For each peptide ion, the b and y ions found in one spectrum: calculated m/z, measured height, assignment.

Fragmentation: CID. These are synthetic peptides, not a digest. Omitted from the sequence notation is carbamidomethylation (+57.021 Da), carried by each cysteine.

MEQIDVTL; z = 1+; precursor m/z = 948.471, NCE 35
716.3284 ... 100.0 (b6) / 817.3760 ... 49.0 (b7) / 688.3876 ... 13.0 (y6) / 617.2599 ... 12.0 (b5) / 389.1489 ... 6.0 (b3) / 502.2330 ... 5.0 (b4) / 560.3290 ... 2.0 (y5)

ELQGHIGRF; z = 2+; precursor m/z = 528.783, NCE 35
379.2088 ... 100.0 (y3) / 686.3733 ... 85.7 (y6) / 492.2929 ... 64.3 (y4) / 446.2434 ... 57.1 (b8 2+) / 407.7196 ... 50.0 (y7 2+) / 464.2616 ... 35.7 (y8 2+) / 629.3518 ... 28.6 (y5) / 678.3569 ... 28.6 (b6) / 814.4318 ... 28.6 (y7) / 565.2729 ... 21.4 (b5)
315.1795 ... 14.3 (y5 2+) / 343.6903 ... 14.3 (y6 2+)

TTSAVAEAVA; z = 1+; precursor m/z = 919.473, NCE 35
830.4254 ... 100.0 (b9) / 731.3570 ... 30.0 (b8) / 660.3199 ... 6.0 (b7) / 630.3457 ... 4.0 (y7) / 460.2402 ... 2.0 (y5) / 559.3086 ... 2.0 (y6) / 531.2773 ... 1.0 (b6) / 717.3777 ... 1.0 (y8)

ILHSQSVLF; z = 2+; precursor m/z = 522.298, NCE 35
878.5094 ... 100.0 (b8) / 765.4254 ... 77.0 (b7) / 439.7584 ... 66.0 (b8 2+) / 279.1703 ... 46.0 (y2) / 166.0863 ... 29.0 (y1) / 465.2708 ... 23.0 (y4) / 383.2163 ... 14.0 (b7 2+) / 465.7558 ... 6.0 (y8 2+) / 579.3250 ... 6.0 (b5) / 227.1754 ... 5.0 (b2)
451.2664 ... 4.0 (b4) / 666.3569 ... 4.0 (b6) / 817.4203 ... 4.0 (y7) / 364.2343 ... 3.0 (b3) / 409.2138 ... 3.0 (y7 2+) / 680.3614 ... 3.0 (y6) / 333.6821 ... 2.0 (b6 2+)

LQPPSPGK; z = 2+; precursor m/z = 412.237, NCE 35
582.3246 ... 100.0 (y6) / 242.1499 ... 53.0 (b2) / 243.1396 ... 6.0 (y5 2+) / 291.6659 ... 6.0 (y6 2+)

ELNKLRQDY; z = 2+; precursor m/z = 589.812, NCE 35
499.2749 ... 100.0 (b8 2+) / 581.2678 ... 40.0 (y4) / 297.1081 ... 17.5 (y2) / 485.2718 ... 17.5 (b4) / 997.5425 ... 15.0 (b8) / 182.0812 ... 12.5 (y1) / 357.1768 ... 12.5 (b3) / 425.1667 ... 7.5 (y3) / 525.2905 ... 7.5 (y8 2+) / 882.5156 ... 7.5 (b7)
441.7614 ... 5.0 (b7 2+) / 243.1339 ... 2.5 (b2) / 468.7485 ... 2.5 (y7 2+)

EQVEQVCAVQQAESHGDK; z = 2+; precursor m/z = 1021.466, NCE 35
1329.5852 ... 100.0 (y12) / 999.4490 ... 42.0 (y9) / 1169.5546 ... 39.0 (y11) / 871.3904 ... 25.0 (y8) / 1556.7122 ... 21.0 (y14) / 543.2521 ... 19.0 (y5) / 1428.6536 ... 19.0 (y13) / 672.2947 ... 18.0 (y6) / 944.4142 ... 18.0 (b8) / 1098.5175 ... 18.0 (y10)
892.9152 ... 17.0 (y16 2+) / 843.3810 ... 16.0 (y15 2+) / 713.3464 ... 12.0 (b6) / 456.2201 ... 10.0 (y4) / 743.3318 ... 10.0 (y7) / 778.8597 ... 9.0 (y14 2+) / 1043.4827 ... 8.0 (b9) / 1723.7704 ... 6.0 (b15) / 357.1768 ... 5.0 (b3) / 1784.8232 ... 5.0 (y16)
486.2195 ... 4.0 (b4) / 873.3771 ... 4.0 (b7) / 1299.5997 ... 4.0 (b11) / 614.2780 ... 3.0 (b5) / 1586.7115 ... 3.0 (b14) / 319.1612 ... 2.0 (y3) / 714.8304 ... 2.0 (y13 2+) / 956.9445 ... 2.0 (y17 2+) / 1171.5413 ... 2.0 (b10) / 1370.6368 ... 1.0 (b12)
1499.6794 ... 1.0 (b13)